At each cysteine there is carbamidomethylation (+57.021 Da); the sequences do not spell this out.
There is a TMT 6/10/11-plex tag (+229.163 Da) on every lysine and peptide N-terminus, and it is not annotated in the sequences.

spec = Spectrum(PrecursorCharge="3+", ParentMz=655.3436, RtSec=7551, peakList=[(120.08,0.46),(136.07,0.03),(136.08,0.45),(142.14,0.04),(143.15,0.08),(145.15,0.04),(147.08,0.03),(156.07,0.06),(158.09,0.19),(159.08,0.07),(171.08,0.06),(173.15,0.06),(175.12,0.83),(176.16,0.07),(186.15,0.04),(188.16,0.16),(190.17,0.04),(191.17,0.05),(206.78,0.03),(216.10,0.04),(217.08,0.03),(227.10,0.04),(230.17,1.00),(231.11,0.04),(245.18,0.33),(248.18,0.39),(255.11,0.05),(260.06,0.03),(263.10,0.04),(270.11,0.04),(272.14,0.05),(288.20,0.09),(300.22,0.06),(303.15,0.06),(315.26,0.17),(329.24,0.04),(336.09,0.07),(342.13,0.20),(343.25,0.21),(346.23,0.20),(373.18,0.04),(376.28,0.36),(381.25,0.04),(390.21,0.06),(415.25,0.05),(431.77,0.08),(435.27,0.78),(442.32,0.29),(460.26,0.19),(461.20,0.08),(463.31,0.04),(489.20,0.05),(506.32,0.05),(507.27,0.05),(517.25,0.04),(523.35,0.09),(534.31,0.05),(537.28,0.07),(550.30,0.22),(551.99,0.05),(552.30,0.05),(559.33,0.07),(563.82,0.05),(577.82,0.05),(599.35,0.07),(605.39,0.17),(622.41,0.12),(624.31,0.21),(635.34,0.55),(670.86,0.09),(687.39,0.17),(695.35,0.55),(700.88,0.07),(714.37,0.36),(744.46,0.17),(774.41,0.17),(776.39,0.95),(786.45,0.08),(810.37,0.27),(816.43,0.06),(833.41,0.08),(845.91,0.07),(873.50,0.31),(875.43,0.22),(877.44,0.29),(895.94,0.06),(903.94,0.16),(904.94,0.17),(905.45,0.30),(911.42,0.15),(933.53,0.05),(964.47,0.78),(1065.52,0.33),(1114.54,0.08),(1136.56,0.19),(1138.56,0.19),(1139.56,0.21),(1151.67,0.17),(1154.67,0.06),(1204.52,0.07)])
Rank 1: LVYREYTDASFTNR (99%)
Modifications: only the fixed ones; Elemental formula: C85[13C]4H135N22[15N]O27; Mass error: +4.4 ppm; Cleavages seen: 11 of 13; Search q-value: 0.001; Protein: Ceruloplasmin (CP, P00450); Location: 423-436; Observed mass: 1963.009 Da; Stretches of unproven order: E5-Y6, T12-N13
Peak assignments:
- 230.17: intact tag
- 175.12: y1+
- 695.35: y6+
- 635.34: b8++
- 120.08: Imm-F
- 136.08: Imm-Y
- 714.37: b10++
- 873.50: b5-NH3+
- 442.32: b2+
- 810.37: y7+
- 624.31: y5+
- 343.25: b1+
- 158.09: y1-NH3+
- 605.39: b3+
- 744.46: b4-NH3+
- 315.26: a1+
- 911.42: y8+
- 670.86: b9++
- 537.28: y4+
- 390.21: y3+
- 272.14: y2-NH3+
- 577.82: b7++
- 381.25: b4++
- 373.18: y3-NH3+

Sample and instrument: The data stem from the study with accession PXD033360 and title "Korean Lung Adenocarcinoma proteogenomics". The biological material was derived from Homo sapiens. Sample conditions: material: lung tissue; clinical group: never-smoker lung adenocarcinoma without EGFR or ALK alteration; extract: tryptic peptides, high-pH reversed-phase fraction, global proteome; fraction: 2. Proteolysis: trypsin. Spectra were recorded on Q Exactive using HCD fragmentation.